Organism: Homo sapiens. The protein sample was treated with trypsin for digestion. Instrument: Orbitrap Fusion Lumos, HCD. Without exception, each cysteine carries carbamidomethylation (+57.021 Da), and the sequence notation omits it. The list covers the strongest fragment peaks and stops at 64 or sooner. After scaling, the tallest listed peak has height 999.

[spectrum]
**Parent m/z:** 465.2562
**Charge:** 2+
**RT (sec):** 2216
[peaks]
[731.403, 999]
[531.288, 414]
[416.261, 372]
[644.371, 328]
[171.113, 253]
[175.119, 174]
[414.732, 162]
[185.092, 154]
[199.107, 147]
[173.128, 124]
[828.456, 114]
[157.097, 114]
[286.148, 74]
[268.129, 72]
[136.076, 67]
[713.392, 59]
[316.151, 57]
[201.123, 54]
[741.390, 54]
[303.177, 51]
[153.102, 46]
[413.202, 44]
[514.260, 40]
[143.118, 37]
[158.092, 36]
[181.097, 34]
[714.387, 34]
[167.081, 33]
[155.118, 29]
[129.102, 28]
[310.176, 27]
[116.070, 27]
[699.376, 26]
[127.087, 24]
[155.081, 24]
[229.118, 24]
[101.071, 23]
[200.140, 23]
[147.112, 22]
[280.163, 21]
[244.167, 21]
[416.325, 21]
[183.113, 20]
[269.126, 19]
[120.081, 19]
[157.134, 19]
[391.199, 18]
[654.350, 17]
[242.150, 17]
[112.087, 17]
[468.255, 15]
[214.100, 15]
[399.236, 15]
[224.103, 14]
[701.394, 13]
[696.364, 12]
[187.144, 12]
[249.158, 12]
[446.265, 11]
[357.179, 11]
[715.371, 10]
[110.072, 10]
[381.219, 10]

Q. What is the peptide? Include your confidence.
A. TPSIDLQR [99%]

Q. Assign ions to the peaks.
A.
mz,ion
731.403,y6
531.288,y4
416.261,y3
644.371,y5
171.113,a2
175.119,y1
414.732,y7^2
185.092,internal PS
199.107,b2
173.128,internal SI-CO
828.456,y7
157.097,internal PS-CO
286.148,y2-NH3
268.129,b3-H2O
713.392,y6-H2O
316.151,internal SID
201.123,internal SI
303.177,y2
413.202,internal PSID
158.092,y1-NH3
181.097,b2-H2O
167.081,internal PS-H2O
229.118,internal ID
101.071,imm Q
183.113,internal SI-H2O
654.350,internal PSIDLQ
242.150,internal LQ
112.087,imm R-NH3
399.236,y3-NH3
357.179,internal DLQ

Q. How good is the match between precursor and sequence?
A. Referenced to the computed m/z of 465.2562, the error is +0.1 ppm.

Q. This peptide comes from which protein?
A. C-myc promoter-binding protein (DENND4A, Q7Z401), residues 1223 to 1230.

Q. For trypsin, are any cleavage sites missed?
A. Missed cleavages: none.